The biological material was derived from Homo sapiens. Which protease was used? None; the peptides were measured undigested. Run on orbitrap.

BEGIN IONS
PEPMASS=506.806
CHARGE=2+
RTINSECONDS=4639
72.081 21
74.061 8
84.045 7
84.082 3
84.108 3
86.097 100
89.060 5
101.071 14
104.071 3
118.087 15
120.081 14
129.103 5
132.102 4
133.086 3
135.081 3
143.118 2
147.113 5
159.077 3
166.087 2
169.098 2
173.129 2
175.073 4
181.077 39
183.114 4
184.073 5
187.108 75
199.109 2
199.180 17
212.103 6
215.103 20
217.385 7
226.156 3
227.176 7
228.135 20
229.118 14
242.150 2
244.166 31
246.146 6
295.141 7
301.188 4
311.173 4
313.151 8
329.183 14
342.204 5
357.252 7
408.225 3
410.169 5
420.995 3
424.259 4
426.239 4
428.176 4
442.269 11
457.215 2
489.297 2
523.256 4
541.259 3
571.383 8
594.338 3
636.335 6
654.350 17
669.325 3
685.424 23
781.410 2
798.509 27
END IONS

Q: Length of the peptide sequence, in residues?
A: A total of 9 residues.

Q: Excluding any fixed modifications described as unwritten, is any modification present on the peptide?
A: The answer is no.

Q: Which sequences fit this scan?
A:
* DVINTLLPK (firm)

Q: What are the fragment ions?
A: [(72.081, "V immonium"), (74.061, "T immonium"), (84.082, "K-NH3 immonium"), (86.097, "L/I immonium"), (129.103, "y1-H2O"), (147.113, "y1"), (187.108, "a2"), (199.180, "internal-LL-CO"), (215.103, "b2"), (226.156, "y2-H2O"), (227.176, "internal-LL"), (228.135, "internal-IN"), (244.166, "y2"), (311.173, "internal-INT-H2O"), (329.183, "internal-INT"), (357.252, "y3"), (442.269, "internal-INTL"), (571.383, "y5"), (685.424, "y6"), (798.509, "y7")]